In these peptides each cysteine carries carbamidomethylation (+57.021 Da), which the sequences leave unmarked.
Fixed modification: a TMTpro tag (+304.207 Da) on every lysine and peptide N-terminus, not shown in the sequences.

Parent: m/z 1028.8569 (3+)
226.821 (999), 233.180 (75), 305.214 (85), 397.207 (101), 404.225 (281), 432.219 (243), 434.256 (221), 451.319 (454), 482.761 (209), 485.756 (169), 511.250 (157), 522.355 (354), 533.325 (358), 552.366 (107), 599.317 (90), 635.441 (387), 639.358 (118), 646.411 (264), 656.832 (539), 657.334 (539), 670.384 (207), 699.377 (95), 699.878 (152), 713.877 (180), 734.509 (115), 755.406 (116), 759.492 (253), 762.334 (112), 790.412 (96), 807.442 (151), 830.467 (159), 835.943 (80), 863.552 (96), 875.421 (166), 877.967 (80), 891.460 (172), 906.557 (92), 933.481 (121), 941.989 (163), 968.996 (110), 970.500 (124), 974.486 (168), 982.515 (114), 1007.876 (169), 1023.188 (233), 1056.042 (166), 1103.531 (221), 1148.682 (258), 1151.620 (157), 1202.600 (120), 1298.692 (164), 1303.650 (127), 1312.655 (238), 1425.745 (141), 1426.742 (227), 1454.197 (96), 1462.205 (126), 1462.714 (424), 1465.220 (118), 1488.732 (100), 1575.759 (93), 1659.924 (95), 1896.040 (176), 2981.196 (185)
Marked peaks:
  432.219 y4
  762.334 y7
  875.421 y8
  974.486 y9
  1103.531 y10
  1202.600 y11
  1303.650 y12
  1488.732 y14
  1575.759 y15
  482.761 b6^2
  639.358 b9^2
  755.406 b11^2
  891.460 b14^2
  941.989 b15^2
  1056.042 b17^2
  790.412 b12-17^2
  933.481 b15-17^2
  982.515 b16-18^2
  1023.188 parent-17^3
  305.214 intact tag
Sequences that fit: {"AYRPGDVLTTMSGQTVEVLNTDAEGR": "good, 90%"}
Modified residues: only the fixed ones | Elemental formula: C124[13C]7H215N35[15N]2O46S | Calculated mass: 3083.5518 Da | Error: -1.0 ppm | Share of listed intensity explained: 24% | Neutral mass: 3083.549 Da
Likely also present: LDHHYLNDIPGLENPTSEVLAK (3+), giving y1 451.319, y2 522.355, b2 533.325, y3 635.441, b3 670.384, y4 734.509, b4 807.442, y5 863.552, b5 970.500, y8 1148.682, b8 1312.655, b9 1425.745

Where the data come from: Protease: trypsin. Instrument | Orbitrap Fusion Lumos.